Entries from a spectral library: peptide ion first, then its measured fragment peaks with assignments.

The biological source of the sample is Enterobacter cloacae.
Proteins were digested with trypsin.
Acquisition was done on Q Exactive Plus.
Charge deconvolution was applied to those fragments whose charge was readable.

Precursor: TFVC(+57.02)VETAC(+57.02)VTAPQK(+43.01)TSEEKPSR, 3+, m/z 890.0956
221.084 2
221.129 69 a2
225.043 3
232.075 4 int(AC(+57.02))
232.111 16 int(VC(+57.02)-CO)
237.865 2
239.096 6
249.124 67 b2
260.107 27 int(VC(+57.02))
299.063 5
303.172 2
343.145 4
348.192 24 b3
355.070 10
359.028 11
359.206 24 y3
361.158 5
365.219 5
389.151 5 int(C(+57.02)VE)
397.221 5 int(PQK(+43.01))
399.203 2
407.178 2 int(FVC(+57.02))
414.182 3
417.215 9
426.242 2
432.192 3 int(TAC(+57.02)V)
452.219 2
472.186 5
480.234 2
487.301 14 y4
488.221 3 int(VC(+57.02)VE)
490.208 3 b4-H2O
508.225 6 b4
515.236 2
543.226 6
561.237 3
589.280 2 b5-H2O
607.295 7 b5
616.340 5 y5
656.841 3
700.861 5 y12++
701.877 2
728.392 2
729.885 4
736.332 3 b6
743.362 2
751.386 6 y13++
800.912 2 y14++
820.351 4
829.338 2
832.417 12 y7
860.941 2
869.431 2
882.418 6
894.955 4
895.448 6
917.450 3
933.463 18 y8
936.527 2
958.466 2 y17-NH3++
959.464 4
1032.990 2
1073.033 3
1082.033 3
1104.565 4 y9
1189.092 7
1202.588 3
1211.579 3
1279.537 7
1286.666 28
1286.679 15
1306.522 2
1312.658 14 y11-NH3
1329.678 100 y11
1357.713 17
1384.701 3
1400.713 16 y12
1458.755 5
1459.736 3
1484.750 5 y13-NH3
1485.739 7
1501.753 22 y13
1717.851 11
1743.829 13 y15-NH3
1760.870 13 y15
1780.856 28
1831.904 8 y16
1889.953 22
1932.949 16 y17
2000.979 14
2018.993 45
2044.972 14 y18-NH3
2061.985 35 y18
2118.054 32
2160.075 10
2278.090 49
2304.082 12 y20-NH3
2321.094 23 y20
2377.124 14
2389.520 3
Confidence: 90%